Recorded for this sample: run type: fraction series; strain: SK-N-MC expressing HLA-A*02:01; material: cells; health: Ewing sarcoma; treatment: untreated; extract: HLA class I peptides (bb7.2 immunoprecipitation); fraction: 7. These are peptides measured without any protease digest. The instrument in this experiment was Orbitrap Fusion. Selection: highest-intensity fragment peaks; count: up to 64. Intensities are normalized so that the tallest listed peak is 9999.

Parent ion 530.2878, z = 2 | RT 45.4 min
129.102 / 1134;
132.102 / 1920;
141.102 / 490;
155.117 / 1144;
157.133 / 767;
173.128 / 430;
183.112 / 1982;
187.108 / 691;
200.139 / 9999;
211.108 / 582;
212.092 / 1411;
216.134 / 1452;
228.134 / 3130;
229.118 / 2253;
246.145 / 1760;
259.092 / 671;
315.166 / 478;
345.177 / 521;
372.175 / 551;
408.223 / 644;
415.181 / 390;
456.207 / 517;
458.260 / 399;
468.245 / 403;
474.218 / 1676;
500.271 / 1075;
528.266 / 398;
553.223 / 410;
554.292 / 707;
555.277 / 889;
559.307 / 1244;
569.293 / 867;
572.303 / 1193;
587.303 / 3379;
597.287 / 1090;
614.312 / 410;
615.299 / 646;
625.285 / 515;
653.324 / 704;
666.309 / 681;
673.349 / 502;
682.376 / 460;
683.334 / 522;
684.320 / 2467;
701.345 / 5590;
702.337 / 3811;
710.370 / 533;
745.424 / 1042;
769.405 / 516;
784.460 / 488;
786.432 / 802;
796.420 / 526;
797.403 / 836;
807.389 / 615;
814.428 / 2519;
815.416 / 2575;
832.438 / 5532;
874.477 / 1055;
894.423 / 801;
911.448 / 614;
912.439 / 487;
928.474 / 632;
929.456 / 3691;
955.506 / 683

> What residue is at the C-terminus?
L/I = leucine or isoleucine.

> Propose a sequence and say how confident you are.
NLSKEEINL
How sure: near certain, 99%

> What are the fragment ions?
y1: 132.102
a2: 200.139
b2-NH3: 211.108
SK internal: 216.134
b2: 228.134
y2-NH3: 229.118
y2: 246.145
EE internal: 259.092
b3: 315.166
SKE internal: 345.177
EEI internal: 372.175
LSKE internal: 458.260
SKEE internal: 474.218
KEEI internal: 500.271
b5-H2O: 554.292
b5-NH3: 555.277
b5: 572.303
a6: 673.349
b6-H2O: 683.334
b6-NH3: 684.320
b6: 701.345
b6 iso1: 702.337
a7: 786.432
b7-H2O: 796.420
b7-NH3: 797.403
b7: 814.428
y7-NH3: 815.416
y7: 832.438
b8-NH3: 911.448
b8-NH3 iso1: 912.439
b8: 928.474